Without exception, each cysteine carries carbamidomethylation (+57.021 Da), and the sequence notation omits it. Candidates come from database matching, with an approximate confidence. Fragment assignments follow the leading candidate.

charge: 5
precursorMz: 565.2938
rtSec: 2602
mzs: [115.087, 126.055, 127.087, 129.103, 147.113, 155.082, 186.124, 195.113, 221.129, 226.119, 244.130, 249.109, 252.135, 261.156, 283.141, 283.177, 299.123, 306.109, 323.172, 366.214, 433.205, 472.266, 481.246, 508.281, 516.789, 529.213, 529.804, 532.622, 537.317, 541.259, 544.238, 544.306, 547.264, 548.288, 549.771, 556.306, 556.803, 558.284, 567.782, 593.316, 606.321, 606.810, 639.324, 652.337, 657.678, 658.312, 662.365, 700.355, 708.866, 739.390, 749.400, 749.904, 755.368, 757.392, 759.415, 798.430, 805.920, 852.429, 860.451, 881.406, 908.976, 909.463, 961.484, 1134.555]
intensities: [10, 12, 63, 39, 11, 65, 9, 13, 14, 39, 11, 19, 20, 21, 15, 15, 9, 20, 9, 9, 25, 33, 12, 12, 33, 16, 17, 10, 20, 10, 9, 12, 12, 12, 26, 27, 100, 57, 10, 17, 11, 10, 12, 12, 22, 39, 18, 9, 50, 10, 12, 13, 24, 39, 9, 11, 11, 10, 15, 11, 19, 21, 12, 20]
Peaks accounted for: 127.087 a2, 129.103 y1-H2O, 147.113 y1, 155.082 b2, 186.124 internal GK, 195.113 internal PP, 226.119 internal PQ, 244.130 y2-NH3, 252.135 b3, 261.156 y2, 283.141 internal PQG, 283.177 internal PGK, 323.172 internal PPQ, 433.205 y4, 544.238 y5-NH3, 549.771 b12-NH3++, 558.284 b12++, 567.782 y11++, 606.810 b13++, 657.678 b21+++, 658.312 y6, 700.355 y14-NH3++, 708.866 y14++, 755.368 y7, 757.392 y15++, 805.920 y16++, 852.429 y8, 1134.555 y11
Best hit: GPPPQGGNKPQGPPPPGKPQGPPPQGDNK - 90%
Modifications: none
Elemental formula: C124H192N38O38
Mass error: +2.4 ppm
Explained intensity: 53%
Bonds covered: 13 of 28
Source protein: Basic salivary proline-rich protein 2 (PRB2, P02812)
Protein's organism: Homo sapiens
Observed mass: 2821.433 Da
Residues the ladder does not order: G1-P2, P4-G12, P16-K18, P19-G21, P24-Q25, G26-D27

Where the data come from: Biological source: Homo sapiens. Conditions of this sample: material: stimulated saliva; extract: LysC and trypsin digest; method: nano-LC C18 reversed phase, Q Exactive HF, top12 DDA HCD. The method of fragmentation was HCD.